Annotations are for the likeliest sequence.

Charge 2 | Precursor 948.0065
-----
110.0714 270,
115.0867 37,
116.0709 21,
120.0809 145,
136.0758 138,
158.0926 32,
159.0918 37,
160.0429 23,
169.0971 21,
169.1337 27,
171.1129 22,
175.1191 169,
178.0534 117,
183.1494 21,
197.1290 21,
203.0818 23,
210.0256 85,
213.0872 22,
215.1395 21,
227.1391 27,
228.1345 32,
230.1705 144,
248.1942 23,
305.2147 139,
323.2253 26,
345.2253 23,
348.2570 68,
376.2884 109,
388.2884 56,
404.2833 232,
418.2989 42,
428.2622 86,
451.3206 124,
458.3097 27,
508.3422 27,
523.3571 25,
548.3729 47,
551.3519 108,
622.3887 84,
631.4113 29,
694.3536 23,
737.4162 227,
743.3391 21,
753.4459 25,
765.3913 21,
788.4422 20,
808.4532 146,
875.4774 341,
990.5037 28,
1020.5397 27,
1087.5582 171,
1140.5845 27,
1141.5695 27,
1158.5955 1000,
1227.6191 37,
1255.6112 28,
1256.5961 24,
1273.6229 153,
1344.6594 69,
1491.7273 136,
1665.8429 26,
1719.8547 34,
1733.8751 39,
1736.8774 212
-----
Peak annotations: 175.12 (y1), 345.23 (y3), 458.31 (y4), 788.44 (y7), 875.48 (y8), 990.50 (y9), 1087.56 (y10), 1158.60 (y11), 1273.62 (y12), 1344.66 (y13), 1491.73 (y14), 404.28 (b1), 551.35 (b2), 622.39 (b3), 737.42 (b4), 808.45 (b5), 1020.54 (b7), 158.09 (y1-NH3), 1140.58 (y11-H2O), 1141.57 (y11-NH3), 1255.61 (y12-H2O), 1256.60 (y12-NH3), 376.29 (a1), 523.36 (a2), 169.10 (int. AP), 171.11 (int. IG), 213.09 (int. PD), 120.08 (immonium F), 305.21 (cleaved tag)
Top hit: (tmtpro)-VFAN(deam)APDSAC(cam)VIGLR
Probability: 0.99
Other contenders: -
Modified residues: a TMTpro tag on the N-terminus, deamidation on N4 and carbamidomethylation on C10; Calculated monoisotopic mass: 1893.9943 Da; Mass error: +2.2 ppm; Cleavages seen: 11 of 14; Species: Mus musculus

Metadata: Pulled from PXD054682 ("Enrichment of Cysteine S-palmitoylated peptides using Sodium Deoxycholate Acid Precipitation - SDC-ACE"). Species in the dataset: Acyrthosiphon pisum and Mus musculus. Conditions of this sample: material: tissue membrane protein fraction (pooled TMT mix of six tissues); tmt channels: kidney, heart, brain, liver, brown adipose tissue, white adipose tissue (2 replicates each), tissue mixture; extract: SDC-ACE enriched de-palmitoylated peptides; method: TMTpro labelling, high pH RP fractionation, Orbitrap Exploris 480, HCD; fraction: high pH fraction 05. Proteins were proteolysed with trypsin. Fragmentation technique: HCD.